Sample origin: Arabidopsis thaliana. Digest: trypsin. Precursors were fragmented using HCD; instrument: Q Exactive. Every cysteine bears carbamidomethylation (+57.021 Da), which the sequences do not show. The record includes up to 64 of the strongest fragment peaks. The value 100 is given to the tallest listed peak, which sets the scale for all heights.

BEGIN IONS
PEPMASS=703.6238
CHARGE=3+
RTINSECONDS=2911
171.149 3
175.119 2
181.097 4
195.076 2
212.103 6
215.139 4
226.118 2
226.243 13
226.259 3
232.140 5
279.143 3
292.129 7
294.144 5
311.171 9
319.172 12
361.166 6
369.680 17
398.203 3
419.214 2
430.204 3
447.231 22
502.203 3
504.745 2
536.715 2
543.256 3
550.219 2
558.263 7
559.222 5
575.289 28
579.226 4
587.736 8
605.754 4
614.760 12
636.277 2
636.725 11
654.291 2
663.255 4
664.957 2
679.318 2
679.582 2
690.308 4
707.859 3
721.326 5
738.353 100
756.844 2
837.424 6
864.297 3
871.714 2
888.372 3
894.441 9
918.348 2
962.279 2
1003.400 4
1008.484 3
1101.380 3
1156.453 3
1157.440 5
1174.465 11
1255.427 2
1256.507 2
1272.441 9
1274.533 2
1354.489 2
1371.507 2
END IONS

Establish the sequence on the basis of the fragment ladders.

For the precursor at m/z 703.6238 in charge state 3+, the neutral mass is 2107.850 Da.

The y series is read from the C-terminus and starts from water plus a proton (19.018):
y1 175.119: +156.101 = R
y2 232.140: +57.021 = G
y3 319.172: +87.032 = S
y4 447.231: +128.059 = Q
y5 575.289: +128.058 = Q
y6 738.353: +163.064 = Y
y7 837.424: +99.071 = V
y8 894.441: +57.017 = G
y9 1008.484: +114.043 = N
From: last y ion; to: whole peptide (MH+); difference: 1100.37 = residues not identified by this step

b fragments, read from the N-terminus, starting with one proton (1.007):
b2 212.103: +211.096 = a gap that could be N + P
b3 311.171: +99.068 = V
b4 398.203: +87.032 = S
b6 690.308: +292.105 = a gap that could be E + Y
b(n) 1101.380: +411.072 = residues not identified by this step
b(n) 1272.441: +171.061 = a gap that could be G + N
b(n) 1371.507: +99.066 = V

Reading, N- to C-terminus: [gap 211.096]VS[gap 292.105][gap 411.072]NGVYQQSGR (unresolved stretches are given as masses).

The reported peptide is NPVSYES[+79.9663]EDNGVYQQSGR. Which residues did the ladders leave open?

NP accounts for the 211.096 gap (calc. 211.096).
YE accounts for the 292.105 gap (calc. 292.106).
S[+79.9663]ED accounts for the 411.072 gap (calc. 411.068).
Whole peptide: calculated 2107.848 Da, measured 2107.850.

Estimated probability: 0.98
Peak identities:
| m/z | ion |
|---|---|
| 175.119 | y(1) |
| 195.076 | b(2)-NH3 |
| 212.103 | b(2) |
| 232.140 | y(2) |
| 279.143 | y(5)-H2O 2+ |
| 292.129 | int(YQ) |
| 294.144 | b(3)-NH3 |
| 311.171 | b(3) |
| 319.172 | y(3) |
| 361.166 | y(6)-NH3 2+ |
| 369.680 | y(6) 2+ |
| 398.203 | b(4) |
| 419.214 | y(7) 2+ |
| 430.204 | y(4)-NH3 |
| 447.231 | y(4) |
| 504.745 | y(9) 2+ |
| 543.256 | b(5)-H2O |
| 558.263 | y(5)-NH3 |
| 575.289 | y(5) |
| 690.308 | b(6) |
| 721.326 | y(6)-NH3 |
| 738.353 | y(6) |
| 837.424 | y(7) |
| 888.372 | b(8)-H3PO4 |
| 894.441 | y(8) |
| 1003.400 | b(9)-H3PO4 |
| 1008.484 | y(9) |
| 1101.380 | b(9) |
| 1174.465 | b(11)-H3PO4 |
| 1272.441 | b(11) |
| 1354.489 | b(12)-NH3 |
| 1371.507 | b(12) |